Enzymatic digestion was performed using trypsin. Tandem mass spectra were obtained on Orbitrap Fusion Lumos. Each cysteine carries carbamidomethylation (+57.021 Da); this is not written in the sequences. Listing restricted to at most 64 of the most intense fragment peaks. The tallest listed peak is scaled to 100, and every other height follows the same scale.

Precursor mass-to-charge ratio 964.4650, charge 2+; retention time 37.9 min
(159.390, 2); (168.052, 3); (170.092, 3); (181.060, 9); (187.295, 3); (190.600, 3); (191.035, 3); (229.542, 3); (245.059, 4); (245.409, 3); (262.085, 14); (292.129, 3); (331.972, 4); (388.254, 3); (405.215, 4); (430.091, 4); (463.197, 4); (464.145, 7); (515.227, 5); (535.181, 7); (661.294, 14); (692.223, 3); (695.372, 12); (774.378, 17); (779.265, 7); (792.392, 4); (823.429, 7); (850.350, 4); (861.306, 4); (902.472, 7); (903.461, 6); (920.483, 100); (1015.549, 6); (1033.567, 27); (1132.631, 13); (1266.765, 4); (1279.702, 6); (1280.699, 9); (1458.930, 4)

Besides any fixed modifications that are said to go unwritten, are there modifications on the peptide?
Yes, this peptide carries oxidation on M2.

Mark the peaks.
388.25 -> y3 +QIK; 695.37 -> y6 +GSY; 823.43 -> y8 +GA; 920.48 -> y9 +P; 1033.57 -> y10 +L; 1132.63 -> y11 +V; 1279.70 -> y12 +F; 262.09 -> b2 +NM[Oxidation]; 464.15 -> b4 +SD; 535.18 -> b5 +A; 902.47 -> y9-H2O; 903.46 -> y9-NH3; 1015.55 -> y10-H2O; 245.06 -> b2-NH3; 779.27 -> b7-NH3; 292.13 -> int YQ; 405.22 -> int YQI; 1280.70 -> y12 iso1

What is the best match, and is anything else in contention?
NM[Oxidation]SDANFVLPGAGSYQIK
Posterior probability: 99%
Runners-up: n/a

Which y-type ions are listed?
y3, y6, y8, y9, y10, y11 and y12.

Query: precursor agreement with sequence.
m/z calculated: 964.4646. Resulting error: +0.5 ppm.

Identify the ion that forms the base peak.
m/z 920.483 represents y9, namely the last 9 residues (PGAGSYQIK), charge 1+.